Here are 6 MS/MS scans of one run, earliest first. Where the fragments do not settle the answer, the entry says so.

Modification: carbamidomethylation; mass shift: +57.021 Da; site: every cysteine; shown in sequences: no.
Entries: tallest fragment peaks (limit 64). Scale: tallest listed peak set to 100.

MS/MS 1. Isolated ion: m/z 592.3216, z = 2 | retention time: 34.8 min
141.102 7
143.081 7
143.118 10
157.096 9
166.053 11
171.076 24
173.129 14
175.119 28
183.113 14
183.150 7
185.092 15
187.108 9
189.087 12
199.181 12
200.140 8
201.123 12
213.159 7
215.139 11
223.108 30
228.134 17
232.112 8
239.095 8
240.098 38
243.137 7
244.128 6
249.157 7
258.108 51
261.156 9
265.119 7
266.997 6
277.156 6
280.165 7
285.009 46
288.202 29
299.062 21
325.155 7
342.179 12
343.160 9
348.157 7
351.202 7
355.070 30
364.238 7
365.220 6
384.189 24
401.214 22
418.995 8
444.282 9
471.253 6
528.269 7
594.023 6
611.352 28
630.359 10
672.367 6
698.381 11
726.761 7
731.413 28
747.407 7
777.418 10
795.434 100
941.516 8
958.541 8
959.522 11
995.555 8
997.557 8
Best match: STSLPSPLPER (0.90)
What each peak is:
  175.119 y1
  401.214 y3
  611.352 y5
  698.381 y6
  795.434 y7
  995.555 y9
  189.087 b2
  384.189 y3-NH3
  777.418 y7-H2O
  171.076 b2-H2O
  258.108 b3-H2O

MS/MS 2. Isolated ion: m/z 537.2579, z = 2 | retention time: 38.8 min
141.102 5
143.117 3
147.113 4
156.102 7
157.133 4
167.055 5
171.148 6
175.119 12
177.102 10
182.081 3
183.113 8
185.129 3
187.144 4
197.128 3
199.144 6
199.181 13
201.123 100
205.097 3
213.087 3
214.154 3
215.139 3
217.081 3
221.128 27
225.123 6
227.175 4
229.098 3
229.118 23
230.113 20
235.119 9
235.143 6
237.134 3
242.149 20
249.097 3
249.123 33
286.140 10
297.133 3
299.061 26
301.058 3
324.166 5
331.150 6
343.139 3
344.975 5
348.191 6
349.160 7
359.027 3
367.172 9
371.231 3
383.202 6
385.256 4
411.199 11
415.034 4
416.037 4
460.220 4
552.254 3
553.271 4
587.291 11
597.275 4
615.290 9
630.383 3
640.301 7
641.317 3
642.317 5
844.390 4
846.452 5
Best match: none found

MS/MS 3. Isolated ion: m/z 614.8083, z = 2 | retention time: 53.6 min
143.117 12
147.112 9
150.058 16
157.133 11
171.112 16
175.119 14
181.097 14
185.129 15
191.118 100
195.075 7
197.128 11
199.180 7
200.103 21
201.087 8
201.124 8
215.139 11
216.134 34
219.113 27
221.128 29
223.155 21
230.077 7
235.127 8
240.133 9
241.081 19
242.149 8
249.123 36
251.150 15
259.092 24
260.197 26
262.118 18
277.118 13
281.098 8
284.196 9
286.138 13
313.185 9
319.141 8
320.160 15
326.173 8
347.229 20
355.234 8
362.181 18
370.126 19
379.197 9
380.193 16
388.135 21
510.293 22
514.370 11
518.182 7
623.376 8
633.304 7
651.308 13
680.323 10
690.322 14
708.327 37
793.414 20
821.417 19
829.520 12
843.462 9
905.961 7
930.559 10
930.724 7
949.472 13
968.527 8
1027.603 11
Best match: AFEEEIYSKL (0.85); other (0.15)
What each peak is:
  260.197 y2
  347.229 y3
  510.293 y4
  623.376 y5
  219.113 b2
  191.118 a2
  320.160 a3
  370.126 int EEE-H2O
  379.197 int YSK
  388.135 int EEE

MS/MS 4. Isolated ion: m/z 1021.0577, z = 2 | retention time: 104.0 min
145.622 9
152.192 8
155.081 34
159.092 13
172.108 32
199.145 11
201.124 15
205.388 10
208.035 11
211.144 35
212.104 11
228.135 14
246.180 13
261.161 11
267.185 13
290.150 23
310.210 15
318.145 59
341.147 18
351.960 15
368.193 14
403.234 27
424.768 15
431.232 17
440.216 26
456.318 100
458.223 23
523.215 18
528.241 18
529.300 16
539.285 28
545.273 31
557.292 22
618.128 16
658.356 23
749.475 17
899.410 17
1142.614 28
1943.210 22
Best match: none found

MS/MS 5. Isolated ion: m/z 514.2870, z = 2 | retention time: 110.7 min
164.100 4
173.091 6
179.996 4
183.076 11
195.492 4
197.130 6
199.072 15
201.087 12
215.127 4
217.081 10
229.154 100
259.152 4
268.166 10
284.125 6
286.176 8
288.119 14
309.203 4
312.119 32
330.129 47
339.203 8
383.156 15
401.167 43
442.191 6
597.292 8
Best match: no reliable match

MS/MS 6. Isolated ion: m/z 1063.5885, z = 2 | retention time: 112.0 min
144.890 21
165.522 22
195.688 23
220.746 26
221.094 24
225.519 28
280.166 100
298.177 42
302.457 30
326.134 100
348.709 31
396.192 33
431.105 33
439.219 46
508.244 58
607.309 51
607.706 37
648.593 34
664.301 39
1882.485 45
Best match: (ac)-ADPLSVSASVVAVVTAAIQSAK (0.50); other (0.50)
What each peak is:
  326.134 b3
  439.219 b4
  508.244 b5-H2O
  607.309 b6-H2O
  280.166 int PLS-H2O
  298.177 int PLS

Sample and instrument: This one is from Madurella mycetomatis. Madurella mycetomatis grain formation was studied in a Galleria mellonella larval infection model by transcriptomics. Recorded for this sample: strain: MM55; material: mycelia; treatment: iron limitation; time: 7 days; medium: iron-deplete yeast nitrogen base with glucose and glutamine, pH 6.5; extract: SDS lysate, FASP tryptic digest. Protease for the digest: trypsin. Run on Q Exactive, fragmented with HCD.